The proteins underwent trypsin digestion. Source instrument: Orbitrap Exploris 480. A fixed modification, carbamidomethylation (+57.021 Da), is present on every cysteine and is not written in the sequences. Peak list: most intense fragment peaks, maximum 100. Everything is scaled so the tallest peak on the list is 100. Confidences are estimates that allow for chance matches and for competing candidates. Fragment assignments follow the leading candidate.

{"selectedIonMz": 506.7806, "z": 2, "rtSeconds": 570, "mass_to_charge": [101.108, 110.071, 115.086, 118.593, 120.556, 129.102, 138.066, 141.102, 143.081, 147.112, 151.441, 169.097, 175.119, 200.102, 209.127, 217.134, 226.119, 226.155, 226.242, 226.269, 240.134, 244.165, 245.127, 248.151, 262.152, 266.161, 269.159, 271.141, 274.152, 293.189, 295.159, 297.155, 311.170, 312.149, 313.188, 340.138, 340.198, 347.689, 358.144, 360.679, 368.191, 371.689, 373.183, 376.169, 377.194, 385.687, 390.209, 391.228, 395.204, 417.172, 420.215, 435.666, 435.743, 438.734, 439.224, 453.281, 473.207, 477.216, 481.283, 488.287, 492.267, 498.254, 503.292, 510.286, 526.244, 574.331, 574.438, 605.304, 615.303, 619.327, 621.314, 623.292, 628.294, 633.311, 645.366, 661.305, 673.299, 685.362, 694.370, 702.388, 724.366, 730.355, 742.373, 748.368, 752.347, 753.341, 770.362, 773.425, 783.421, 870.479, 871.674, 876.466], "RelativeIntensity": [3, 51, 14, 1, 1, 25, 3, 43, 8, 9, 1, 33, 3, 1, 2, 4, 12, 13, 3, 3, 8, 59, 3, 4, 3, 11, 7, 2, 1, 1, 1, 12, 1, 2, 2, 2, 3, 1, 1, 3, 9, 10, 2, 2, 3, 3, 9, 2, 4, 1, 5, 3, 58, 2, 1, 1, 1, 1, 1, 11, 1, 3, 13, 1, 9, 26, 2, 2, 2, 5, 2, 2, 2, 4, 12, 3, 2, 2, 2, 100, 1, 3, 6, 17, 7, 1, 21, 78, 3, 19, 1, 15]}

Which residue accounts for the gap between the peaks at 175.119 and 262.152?
Peak-to-peak difference 87.033; matches serine (S), residue mass 87.032.

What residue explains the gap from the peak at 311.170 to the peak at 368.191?
Observed 57.021, residue mass 57.021, matched to glycine (G).

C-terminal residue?
Residue: arginine (R).

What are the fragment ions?
175.119 (y1) | 262.152 (y2) | 390.209 (y3) | 503.292 (y4) | 574.331 (y5) | 645.366 (y6) | 702.388 (y7) | 773.425 (y8) | 870.479 (y9) | 435.743 (y9++) | 143.081 (b2) | 240.134 (b3) | 311.170 (b4) | 368.191 (b5) | 439.224 (b6) | 245.127 (y2-NH3) | 373.183 (y3-NH3) | 685.362 (y7-NH3) | 115.086 (a2) | 340.198 (a5) | 141.102 (int. AP-CO) | 169.097 (int. AP) | 200.102 (int. AGA) | 226.119 (int. PAG) | 271.141 (int. AGAA) | 297.155 (int. APAG) | 313.188 (int. AIQ)

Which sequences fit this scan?
AAPAGAAIQSR (0.99)
Another precursor seems to contribute: HKEMPFPK, 2+, precursor 507.26. Ions: 147.112 (y1) | 244.165 (y2) | 266.161 (b2) | 395.204 (b3) | 488.287 (y4) | 526.244 (b4) | 619.327 (y5) | 623.292 (b5) | 748.368 (y6) | 770.362 (b6) | 876.466 (y7)